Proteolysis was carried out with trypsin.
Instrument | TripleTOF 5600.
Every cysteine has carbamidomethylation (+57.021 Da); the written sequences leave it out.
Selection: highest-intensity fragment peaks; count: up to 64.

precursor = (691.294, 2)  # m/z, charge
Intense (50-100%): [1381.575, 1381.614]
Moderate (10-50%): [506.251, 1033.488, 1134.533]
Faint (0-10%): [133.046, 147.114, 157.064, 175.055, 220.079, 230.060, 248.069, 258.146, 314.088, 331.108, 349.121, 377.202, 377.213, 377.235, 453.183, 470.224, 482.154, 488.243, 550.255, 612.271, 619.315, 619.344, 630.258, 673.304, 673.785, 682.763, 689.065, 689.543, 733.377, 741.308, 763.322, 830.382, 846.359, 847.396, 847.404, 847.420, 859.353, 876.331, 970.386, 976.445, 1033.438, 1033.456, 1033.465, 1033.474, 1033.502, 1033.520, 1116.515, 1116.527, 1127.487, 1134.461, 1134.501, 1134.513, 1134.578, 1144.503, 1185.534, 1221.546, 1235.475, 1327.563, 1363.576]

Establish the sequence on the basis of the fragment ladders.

Precursor m/z 691.294, charge 2+, neutral mass 1380.573 Da.

Here is the y series, read from the C-terminus and starting from water plus a proton (19.018):
y1 147.114: +128.096 = K
y3 377.202: +230.088 = a gap, perhaps E + T
y4 506.251: +129.049 = E
y6 733.377: +227.126 = a gap, perhaps A + R, or L/I + N, or Q + V
y7 847.420: +114.043 = N
y8 976.445: +129.025 = E
y9 1033.474: +57.029 = G
y10 1134.533: +101.059 = T
y11 1221.546: +87.013 = S
MH+ minus the last y ion: 160.03 = C(+57.02)

b series read N-terminus first; origin at a proton (1.007):
b2 248.069: +247.062 = a gap, perhaps C(+57.02) + S
b3 349.121: +101.052 = T
b? 1235.475: +886.354 = an open gap
What remains between the final b ion and the whole peptide (MH+, less water)? 128.10 = K

Partial sequence: CSTGEN<227.126>E<230.088>K.

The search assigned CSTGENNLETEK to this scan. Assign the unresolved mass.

227.126 = NL (calculated 227.127)
230.088 = TE (calculated 230.090)
The whole peptide comes to 1380.583 Da, against 1380.573 measured.

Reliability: near certain, 99%
Peak assignments: 147.114 -> y1 +K, 377.202 -> y3 +TE, 506.251 -> y4 +E, 733.377 -> y6 +NL, 847.420 -> y7 +N, 976.445 -> y8 +E, 1033.474 -> y9 +G, 1134.533 -> y10 +T, 1221.546 -> y11 +S, 248.069 -> b2 +CS, 349.121 -> b3 +T, 1235.475 -> b11, 258.146 -> y2-H2O, 488.243 -> y4-H2O, 830.382 -> y7-NH3, 1116.515 -> y10-H2O, 230.060 -> b2-H2O, 331.108 -> b3-H2O, 220.079 -> a2